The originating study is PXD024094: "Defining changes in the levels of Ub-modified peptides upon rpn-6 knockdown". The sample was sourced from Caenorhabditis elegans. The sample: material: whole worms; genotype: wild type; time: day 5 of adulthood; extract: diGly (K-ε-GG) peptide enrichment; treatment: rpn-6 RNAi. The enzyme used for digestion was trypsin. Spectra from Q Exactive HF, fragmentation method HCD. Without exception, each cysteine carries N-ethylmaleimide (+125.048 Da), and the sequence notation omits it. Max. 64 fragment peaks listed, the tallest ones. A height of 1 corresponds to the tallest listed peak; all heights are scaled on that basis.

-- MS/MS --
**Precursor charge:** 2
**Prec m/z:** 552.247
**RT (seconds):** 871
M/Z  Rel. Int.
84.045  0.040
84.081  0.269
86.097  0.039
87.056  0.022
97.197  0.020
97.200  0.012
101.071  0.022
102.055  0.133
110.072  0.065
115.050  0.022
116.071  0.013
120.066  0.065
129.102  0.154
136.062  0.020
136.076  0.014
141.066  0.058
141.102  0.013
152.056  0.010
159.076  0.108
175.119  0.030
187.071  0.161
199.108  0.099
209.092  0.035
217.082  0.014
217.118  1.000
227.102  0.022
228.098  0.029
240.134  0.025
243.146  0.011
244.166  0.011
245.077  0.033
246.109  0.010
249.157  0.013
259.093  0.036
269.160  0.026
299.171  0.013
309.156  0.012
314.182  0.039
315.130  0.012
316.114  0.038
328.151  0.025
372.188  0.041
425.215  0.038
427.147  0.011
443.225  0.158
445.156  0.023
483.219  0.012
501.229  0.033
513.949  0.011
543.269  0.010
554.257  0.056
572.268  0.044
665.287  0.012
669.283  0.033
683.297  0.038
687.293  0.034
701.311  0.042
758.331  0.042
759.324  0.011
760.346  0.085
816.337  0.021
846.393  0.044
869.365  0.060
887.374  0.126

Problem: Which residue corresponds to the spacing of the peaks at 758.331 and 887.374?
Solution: The spacing of 129.043 matches glutamate (E), whose residue mass is 129.043.

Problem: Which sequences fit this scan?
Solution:
1. ADEEK[GG]AEPT | firm

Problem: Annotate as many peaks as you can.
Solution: 120.07 -> y1; 217.12 -> y2; 187.07 -> b2; 316.11 -> b3; 445.16 -> b4; 687.29 -> b5; 758.33 -> b6; 887.37 -> b7; 102.06 -> y1-H2O; 199.11 -> y2-H2O; 328.15 -> y3-H2O; 427.15 -> b4-H2O; 669.28 -> b5-H2O; 869.37 -> b7-H2O; 159.08 -> a2; 209.09 -> int. EP-H2O; 217.08 -> int. DE-CO; 227.10 -> int. EP; 245.08 -> int. DE; 259.09 -> int. EE; 314.18 -> int. K[GG]A; 372.19 -> int. EK[GG]; 425.22 -> int. EK[GG]A-H2O; 443.23 -> int. EK[GG]A; 483.22 -> int. EEK[GG]-H2O; 501.23 -> int. EEK[GG]; 572.27 -> int. EEK[GG]A; 84.05 -> imm(E-H2O)

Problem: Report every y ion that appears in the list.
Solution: y1 and y2.

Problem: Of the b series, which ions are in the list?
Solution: b2, b3, b4, b5, b6 and b7.